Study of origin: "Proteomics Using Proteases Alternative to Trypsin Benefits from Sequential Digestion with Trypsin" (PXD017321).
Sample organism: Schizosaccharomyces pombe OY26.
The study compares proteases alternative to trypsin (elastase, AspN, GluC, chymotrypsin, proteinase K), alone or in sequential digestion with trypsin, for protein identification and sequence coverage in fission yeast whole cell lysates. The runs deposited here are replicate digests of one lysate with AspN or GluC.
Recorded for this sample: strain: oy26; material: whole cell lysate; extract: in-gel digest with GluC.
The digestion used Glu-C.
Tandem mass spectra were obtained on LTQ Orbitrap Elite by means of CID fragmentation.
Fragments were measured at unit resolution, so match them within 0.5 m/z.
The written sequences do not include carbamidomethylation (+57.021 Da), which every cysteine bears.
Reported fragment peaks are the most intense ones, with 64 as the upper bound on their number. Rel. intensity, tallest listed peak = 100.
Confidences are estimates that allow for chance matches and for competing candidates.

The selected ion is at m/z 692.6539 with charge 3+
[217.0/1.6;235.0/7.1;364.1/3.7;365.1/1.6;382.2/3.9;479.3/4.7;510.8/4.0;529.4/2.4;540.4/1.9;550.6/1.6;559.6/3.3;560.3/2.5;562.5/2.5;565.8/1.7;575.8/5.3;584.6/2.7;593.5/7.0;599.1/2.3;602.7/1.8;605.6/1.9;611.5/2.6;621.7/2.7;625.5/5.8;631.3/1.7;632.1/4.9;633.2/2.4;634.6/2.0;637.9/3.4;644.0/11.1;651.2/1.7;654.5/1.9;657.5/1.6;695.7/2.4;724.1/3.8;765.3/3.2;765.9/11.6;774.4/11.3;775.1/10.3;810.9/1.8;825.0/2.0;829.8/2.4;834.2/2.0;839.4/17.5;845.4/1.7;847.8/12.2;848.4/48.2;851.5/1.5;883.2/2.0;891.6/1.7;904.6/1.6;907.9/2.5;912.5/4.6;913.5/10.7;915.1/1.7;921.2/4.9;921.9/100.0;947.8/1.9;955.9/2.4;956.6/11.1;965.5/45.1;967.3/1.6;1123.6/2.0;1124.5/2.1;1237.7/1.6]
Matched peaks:
235.0 → y2
364.1 → y3-H2O
382.2 → y3
479.3 → b4
529.4 → y4
621.7 → b11(2+)
644.0 → b17(3+)
695.7 → b12(2+)
724.1 → b13(2+)
774.4 → b14(2+)
839.4 → b15-NH3(2+) or b15-H2O(2+)
847.8 → b15(2+)
921.9 → b16(2+)
956.6 → b8
Peptide: VHKNNSYLNDGFGTFFSE
Reliability: confident, 99%
PTMs: none; Formula: C94H130N24O30; Calculated mass: 2074.9385 Da; Error: +0.7 ppm; Explained intensity: 45%; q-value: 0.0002; Source protein: Tubulin alpha-1 chain (nda2, P04688); Protein positions: 42-59; Measured neutral mass: 2074.940 Da; Stretches of unproven order: V1-N4, N5-L8, N9-G11